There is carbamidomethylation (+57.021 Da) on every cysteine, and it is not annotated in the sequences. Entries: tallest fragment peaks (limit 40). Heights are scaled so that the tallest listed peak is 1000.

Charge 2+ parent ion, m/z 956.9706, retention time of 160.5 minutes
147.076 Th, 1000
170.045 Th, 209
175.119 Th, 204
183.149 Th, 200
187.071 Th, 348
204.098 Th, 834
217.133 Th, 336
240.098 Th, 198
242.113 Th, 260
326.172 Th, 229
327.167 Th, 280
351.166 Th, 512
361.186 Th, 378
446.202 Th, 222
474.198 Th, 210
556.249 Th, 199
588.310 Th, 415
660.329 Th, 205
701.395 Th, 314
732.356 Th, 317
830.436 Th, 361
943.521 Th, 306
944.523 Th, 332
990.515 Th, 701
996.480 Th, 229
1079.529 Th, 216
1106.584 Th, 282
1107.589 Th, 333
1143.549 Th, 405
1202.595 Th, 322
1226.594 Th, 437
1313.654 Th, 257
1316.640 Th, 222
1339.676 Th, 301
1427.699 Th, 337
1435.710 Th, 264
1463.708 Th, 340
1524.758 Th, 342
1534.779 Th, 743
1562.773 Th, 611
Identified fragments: y1 +R at 175.119, y8 at 996.480, y9 +F at 1143.549, y11 +GL at 1313.654, y12 +N at 1427.699
Rank 1: ESGVINGLFSDDMLFLR [90%]
Modified residues: none
Formula: C85H133N21O27S
Mass error: -7.0 ppm
Matched intensity: 10%
Bond coverage: 5 of 16
Protein: WD repeat-containing protein 47 (Wdr47, Q8CGF6)
Location: 37-53
Measured neutral mass: 1911.927 Da
Residues whose order the peaks leave open: E1-I5, G7-L8, S10-L16

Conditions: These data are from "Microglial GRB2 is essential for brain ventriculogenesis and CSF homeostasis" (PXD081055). The biological material was derived from Mus musculus. Cleaved with trypsin. The instrument in this experiment was Q Exactive Plus; ions were fragmented by HCD.